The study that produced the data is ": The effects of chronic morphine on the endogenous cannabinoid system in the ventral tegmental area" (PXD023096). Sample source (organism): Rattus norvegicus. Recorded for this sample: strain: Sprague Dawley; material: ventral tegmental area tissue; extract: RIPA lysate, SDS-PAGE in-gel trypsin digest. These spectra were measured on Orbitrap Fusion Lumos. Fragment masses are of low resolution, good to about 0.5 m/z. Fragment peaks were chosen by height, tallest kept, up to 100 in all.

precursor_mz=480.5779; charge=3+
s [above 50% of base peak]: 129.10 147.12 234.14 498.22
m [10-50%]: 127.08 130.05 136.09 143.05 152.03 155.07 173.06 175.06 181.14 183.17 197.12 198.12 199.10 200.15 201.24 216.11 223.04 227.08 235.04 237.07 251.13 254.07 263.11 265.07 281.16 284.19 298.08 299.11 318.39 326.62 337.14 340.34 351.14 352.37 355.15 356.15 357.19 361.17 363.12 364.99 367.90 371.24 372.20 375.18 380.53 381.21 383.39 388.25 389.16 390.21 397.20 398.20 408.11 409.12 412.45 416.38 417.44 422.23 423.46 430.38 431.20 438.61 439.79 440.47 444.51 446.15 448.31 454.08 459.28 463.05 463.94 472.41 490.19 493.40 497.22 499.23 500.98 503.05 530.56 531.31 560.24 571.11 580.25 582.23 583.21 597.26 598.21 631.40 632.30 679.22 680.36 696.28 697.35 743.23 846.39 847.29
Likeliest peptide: KAVGPENM(ox)VTYSK 99%
Mods: oxidation on M8 | Precursor mass error: -0.5 ppm | Matched intensity: 33% | Bond coverage: 9 of 12
Annotation: 129.10 (y1-H2O+) | 136.09 (immonium Y) | 147.12 (y1+) | 200.15 (b2+) | 216.11 (y2-H2O+) | 234.14 (y2+) | 281.16 (b3-H2O+) | 356.15 (b4+) | 357.19 (b4+ M+1) | 397.20 (y3+) | 422.23 (b8++) | 498.22 (y4+) | 499.23 (y4+ M+1) | 580.25 (y5-NH3+) | 582.23 (b6+) | 597.26 (y5+) | 598.21 (y5+ M+1) | 696.28 (b7+) | 697.35 (b7+ M+1)